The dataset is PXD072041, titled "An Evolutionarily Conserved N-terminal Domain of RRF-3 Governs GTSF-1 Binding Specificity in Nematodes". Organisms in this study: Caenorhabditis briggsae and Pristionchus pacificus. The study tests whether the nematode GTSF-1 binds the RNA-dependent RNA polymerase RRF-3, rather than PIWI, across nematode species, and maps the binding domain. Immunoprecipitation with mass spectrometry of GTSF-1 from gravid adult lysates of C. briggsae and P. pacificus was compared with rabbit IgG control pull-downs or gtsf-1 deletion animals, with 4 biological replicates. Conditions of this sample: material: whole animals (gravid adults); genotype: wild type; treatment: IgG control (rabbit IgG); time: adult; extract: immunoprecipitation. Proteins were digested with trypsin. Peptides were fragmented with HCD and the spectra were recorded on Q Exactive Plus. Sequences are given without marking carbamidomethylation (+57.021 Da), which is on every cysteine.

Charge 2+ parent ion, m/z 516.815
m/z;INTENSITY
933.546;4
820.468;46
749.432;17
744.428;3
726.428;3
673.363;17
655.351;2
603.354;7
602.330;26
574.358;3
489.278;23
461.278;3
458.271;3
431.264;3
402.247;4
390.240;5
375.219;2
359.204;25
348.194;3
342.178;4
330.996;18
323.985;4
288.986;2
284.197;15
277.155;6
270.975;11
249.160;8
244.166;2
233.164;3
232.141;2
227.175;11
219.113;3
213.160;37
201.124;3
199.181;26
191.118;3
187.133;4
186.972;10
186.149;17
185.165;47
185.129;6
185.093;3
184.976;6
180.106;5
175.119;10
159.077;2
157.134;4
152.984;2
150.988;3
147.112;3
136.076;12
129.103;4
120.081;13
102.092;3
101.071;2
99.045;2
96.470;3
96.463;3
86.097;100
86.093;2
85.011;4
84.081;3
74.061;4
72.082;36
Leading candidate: VLAFLSAVGR
Reliability: 99%
Alternatives: none
Modified residues: none
Formula: C48H81N13O12
Calculated mass: 1031.6128 Da
Share of listed intensity explained: 58%
Bond coverage: 8 of 9
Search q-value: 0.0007
Protein: Uridine 5'-monophosphate synthase (WBGene00099445, A0A2A6CAB4)
Measured neutral mass: 1031.615 Da
Order not shown by the fragments: A7-V8
Fragment ions: 72.082 -> imm V, 86.097 -> imm L/I, 120.081 -> imm F, 157.134 -> internal LA-CO, 159.077 -> internal SA, 175.119 -> y1, 185.129 -> internal LA, 185.165 -> a2, 191.118 -> internal AF-CO, 201.124 -> internal LS, 213.160 -> b2, 219.113 -> internal AF, 232.141 -> y2, 284.197 -> b3, 348.194 -> internal FLS, 375.219 -> y7++, 402.247 -> y4, 431.264 -> b4, 458.271 -> y9-H2O++, 489.278 -> y5, 749.432 -> y7, 820.468 -> y8, 933.546 -> y9